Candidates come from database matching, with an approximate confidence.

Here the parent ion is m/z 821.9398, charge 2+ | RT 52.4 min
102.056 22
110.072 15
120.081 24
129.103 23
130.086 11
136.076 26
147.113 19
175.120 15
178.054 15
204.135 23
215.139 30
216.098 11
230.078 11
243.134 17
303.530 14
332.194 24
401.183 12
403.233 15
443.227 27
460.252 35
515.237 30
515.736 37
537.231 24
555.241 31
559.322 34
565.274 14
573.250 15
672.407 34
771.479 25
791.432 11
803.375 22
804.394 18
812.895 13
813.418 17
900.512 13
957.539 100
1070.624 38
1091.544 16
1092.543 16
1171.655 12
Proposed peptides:
* ELDNTLGEVLVQQGK	0.99
PTMs: none
Precursor mass error: +4.7 ppm
Intensity explained: 62%
Backbone bonds with an ion: 11 of 14
Observed mass: 1641.865 Da
Identified fragments:
102.056	a1
129.103	y1-H2O
130.086	y1-NH3
147.113	y1
204.135	y2
215.139	a2
216.098	int NT
230.078	int DN
243.134	b2
332.194	y3
443.227	y4-NH3
460.252	y4
555.241	b5-H2O
559.322	y5
573.250	b5
672.407	y6
771.479	y7
813.418	parent-NH3++
900.512	y8
957.539	y9
1070.624	y10

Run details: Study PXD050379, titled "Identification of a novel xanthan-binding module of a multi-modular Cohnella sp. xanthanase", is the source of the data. Sample from Cohnella sp. Digested with trypsin. Spectra from Q Exactive HF, fragmentation method HCD.